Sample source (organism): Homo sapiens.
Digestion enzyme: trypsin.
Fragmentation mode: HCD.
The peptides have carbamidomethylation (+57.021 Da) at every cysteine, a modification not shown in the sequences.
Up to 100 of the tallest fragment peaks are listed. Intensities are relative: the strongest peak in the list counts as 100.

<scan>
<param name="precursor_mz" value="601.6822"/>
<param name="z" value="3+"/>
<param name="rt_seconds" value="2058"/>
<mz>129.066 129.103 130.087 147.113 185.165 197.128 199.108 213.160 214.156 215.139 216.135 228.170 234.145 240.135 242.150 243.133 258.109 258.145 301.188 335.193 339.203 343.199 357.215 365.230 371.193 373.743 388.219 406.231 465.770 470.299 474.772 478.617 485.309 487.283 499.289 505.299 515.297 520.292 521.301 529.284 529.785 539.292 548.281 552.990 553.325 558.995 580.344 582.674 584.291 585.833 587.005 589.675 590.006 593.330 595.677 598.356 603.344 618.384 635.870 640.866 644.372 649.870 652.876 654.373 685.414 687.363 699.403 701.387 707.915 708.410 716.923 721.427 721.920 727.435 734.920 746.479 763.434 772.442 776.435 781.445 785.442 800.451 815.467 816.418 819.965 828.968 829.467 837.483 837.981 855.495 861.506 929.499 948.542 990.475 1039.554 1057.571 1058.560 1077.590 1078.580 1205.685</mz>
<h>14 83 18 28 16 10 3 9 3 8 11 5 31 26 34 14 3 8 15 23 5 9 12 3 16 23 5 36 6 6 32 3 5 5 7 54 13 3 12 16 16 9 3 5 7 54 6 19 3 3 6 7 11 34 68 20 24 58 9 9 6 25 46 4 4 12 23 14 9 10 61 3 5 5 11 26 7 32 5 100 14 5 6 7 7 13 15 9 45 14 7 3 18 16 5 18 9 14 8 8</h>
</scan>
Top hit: GAIEKVKESDKLVATSK (confidence 99%)
Calculated mass: 1802.0149 Da | Share of listed intensity explained: 86% | Protein: Sorting nexin-9 (SNX9, Q9Y5X1) | Residues the ladder does not order: none
Fragment ions: b2 129.07; y1-H2O 129.10; y1-NH3 130.09; y1 147.11; int. LV-CO 185.17; int. LV 213.16; a3 214.16; int. IE-CO 215.14; y2-H2O 216.14; int. KV 228.17; y2 234.15; int. EK-H2O 240.14; b3 242.15; int. IE 243.13; int. EK 258.15; y3 335.19; int. EKV-H2O 339.20; a4 343.20; int. EKV 357.22; y7-NH3++ 365.23; b4 371.19; y7++ 373.74; y4-H2O 388.22; y4 406.23; y9-H2O++ 465.77; int. IEKV 470.30; y9++ 474.77; int. EKVK 485.31; y5-H2O 487.28; b5 499.29; y5 505.30; y14+++ 521.30; b10++ 529.28; b10++ 13C 529.79; y10++ 539.29; y15+++ 559.00; b6-H2O 580.34; y16+++ 582.67; b11++ 593.33; precursor-H2O+++ 595.68; b6 598.36; y11++ 603.34; y6 618.38; b12-H2O++ 640.87; b12++ 649.87; y12++ 652.88; b13++ 699.40; y13-H2O++ 707.92; y13-NH3++ 708.41; y13++ 716.92; b14++ 734.92; y7 746.48; y14-H2O++ 772.44; b15-H2O++ 776.44; y14++ 781.45; b15++ 785.44; b16-H2O++ 819.97; b16++ 828.97; y15-NH3++ 829.47; b8-H2O 837.48; y15++ 837.98; b8 855.50; y8 861.51; y9 948.54; b10-H2O 1039.55; y10 1077.59; y11 1205.69